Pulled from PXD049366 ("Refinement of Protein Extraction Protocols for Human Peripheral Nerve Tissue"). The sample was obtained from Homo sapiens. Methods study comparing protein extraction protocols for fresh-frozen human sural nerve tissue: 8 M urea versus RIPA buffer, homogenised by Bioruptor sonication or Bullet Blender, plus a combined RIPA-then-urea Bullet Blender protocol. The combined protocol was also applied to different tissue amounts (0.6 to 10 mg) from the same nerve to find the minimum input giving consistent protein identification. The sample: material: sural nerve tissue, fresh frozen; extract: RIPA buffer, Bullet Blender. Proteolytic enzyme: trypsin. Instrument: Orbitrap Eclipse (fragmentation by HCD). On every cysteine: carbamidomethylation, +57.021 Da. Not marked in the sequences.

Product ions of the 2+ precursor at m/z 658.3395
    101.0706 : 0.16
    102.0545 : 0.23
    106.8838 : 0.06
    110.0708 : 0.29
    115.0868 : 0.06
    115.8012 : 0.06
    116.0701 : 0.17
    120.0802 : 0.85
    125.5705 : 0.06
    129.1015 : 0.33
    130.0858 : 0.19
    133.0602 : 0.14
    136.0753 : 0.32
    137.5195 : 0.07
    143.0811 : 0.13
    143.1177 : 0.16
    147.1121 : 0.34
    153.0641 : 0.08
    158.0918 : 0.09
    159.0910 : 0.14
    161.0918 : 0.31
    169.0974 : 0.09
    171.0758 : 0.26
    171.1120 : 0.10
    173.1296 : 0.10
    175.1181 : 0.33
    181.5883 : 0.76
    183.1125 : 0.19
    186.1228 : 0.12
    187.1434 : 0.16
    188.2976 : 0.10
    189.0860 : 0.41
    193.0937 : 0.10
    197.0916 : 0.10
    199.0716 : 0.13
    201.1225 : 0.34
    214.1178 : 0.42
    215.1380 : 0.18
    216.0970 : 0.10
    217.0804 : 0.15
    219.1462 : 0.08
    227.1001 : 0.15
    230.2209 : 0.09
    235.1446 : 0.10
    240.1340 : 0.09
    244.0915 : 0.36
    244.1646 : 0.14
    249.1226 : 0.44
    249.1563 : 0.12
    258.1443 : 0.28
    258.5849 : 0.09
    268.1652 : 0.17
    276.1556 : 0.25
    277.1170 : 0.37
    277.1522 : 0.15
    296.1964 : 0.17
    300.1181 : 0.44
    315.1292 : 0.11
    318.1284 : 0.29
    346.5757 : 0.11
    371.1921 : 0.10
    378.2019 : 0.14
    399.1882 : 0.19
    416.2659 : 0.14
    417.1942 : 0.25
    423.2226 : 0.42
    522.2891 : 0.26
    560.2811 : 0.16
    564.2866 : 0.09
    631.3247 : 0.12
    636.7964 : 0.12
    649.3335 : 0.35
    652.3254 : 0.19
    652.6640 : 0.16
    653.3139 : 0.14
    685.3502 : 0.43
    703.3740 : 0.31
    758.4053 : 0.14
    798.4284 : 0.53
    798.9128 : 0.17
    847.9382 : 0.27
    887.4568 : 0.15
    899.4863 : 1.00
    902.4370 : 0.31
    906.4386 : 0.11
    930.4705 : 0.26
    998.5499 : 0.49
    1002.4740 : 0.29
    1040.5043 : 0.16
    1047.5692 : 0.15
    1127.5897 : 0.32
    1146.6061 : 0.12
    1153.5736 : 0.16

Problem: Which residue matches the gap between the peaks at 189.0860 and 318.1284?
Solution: The match is glutamine (Q) with deamidation: gap 129.0424, residue mass 129.0426.

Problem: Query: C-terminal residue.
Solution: K, that is, lysine.

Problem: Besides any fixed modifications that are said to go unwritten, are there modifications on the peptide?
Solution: Yes. Modification(s): deamidation on Q3.

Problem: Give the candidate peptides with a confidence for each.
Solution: TSQ[Deamidated]VTLYVFEK, very strong, 99%

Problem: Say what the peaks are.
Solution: Imm-E = 102.0545; Imm-F = 120.0802; y1-H2O = 129.1015; y1-NH3 = 130.0858; Imm-Y = 136.0753; y1 = 147.1121; a2 = 161.0918; b2-H2O = 171.0758; int VT-H2O = 183.1125; int TL-CO = 187.1434; b2 = 189.0860; int SQ[Deamidated]-H2O = 199.0716; int VT = 201.1225; int TL = 215.1380; int SQ[Deamidated] = 217.0804; int FE-CO = 249.1226; int LY-CO = 249.1563; y2-H2O = 258.1443; y2 = 276.1556; int FE = 277.1170; int LY = 277.1522; b3-H2O = 300.1181; b3 = 318.1284; int TLY = 378.2019; b4-H2O = 399.1882; b4 = 417.1942; y3 = 423.2226; y4 = 522.2891; b6 = 631.3247; p-H2O++ = 649.3335; y5 = 685.3502; y6 = 798.4284; y7 = 899.4863; y8 = 998.5499; y9 = 1127.5897

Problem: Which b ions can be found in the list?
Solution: b2, b3, b4 and b6.